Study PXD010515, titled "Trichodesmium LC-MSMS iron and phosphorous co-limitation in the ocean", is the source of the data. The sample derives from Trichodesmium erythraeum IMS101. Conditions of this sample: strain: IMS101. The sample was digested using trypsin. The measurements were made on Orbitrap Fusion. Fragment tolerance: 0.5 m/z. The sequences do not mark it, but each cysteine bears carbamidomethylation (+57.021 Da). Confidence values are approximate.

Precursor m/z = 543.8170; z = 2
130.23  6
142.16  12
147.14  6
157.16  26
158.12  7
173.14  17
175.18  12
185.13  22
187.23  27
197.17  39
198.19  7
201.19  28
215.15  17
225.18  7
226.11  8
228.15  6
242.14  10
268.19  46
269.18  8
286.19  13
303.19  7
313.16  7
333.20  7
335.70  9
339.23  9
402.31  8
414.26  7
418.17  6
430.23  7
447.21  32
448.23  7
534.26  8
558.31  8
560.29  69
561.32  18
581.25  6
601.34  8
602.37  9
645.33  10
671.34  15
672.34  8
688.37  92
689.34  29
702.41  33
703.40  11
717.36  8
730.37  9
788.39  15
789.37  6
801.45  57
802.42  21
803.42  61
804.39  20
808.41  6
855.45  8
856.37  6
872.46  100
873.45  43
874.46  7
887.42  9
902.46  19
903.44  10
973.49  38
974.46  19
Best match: ITALQINASR (99%)
PTMs: none
Chemical formula: C46H83N15O15
Theoretical neutral mass: 1085.6193 Da
Precursor mass error: +0.1 ppm
Organism: Trichodesmium erythraeum
Neutral mass: 1085.619 Da
Peaks accounted for: 157.16 = y1-H2O | 175.18 = y1 | 187.23 = a2 | 197.17 = b2-H2O | 215.15 = b2 | 268.19 = b3-H2O | 286.19 = b3 | 333.20 = y3 | 335.70 = y6-H2O 2+ | 430.23 = y4-NH3 | 447.21 = y4 | 448.23 = y4 iso1 | 560.29 = y5 | 561.32 = y5 iso1 | 671.34 = y6-NH3 | 672.34 = y6-NH3 iso1 | 688.37 = y6 | 689.34 = y6 iso1 | 801.45 = y7 | 802.42 = y7 iso1 | 808.41 = b8-NH3 | 855.45 = y8-NH3 | 872.46 = y8 | 873.45 = y8 iso1 | 973.49 = y9 | 974.46 = y9 iso1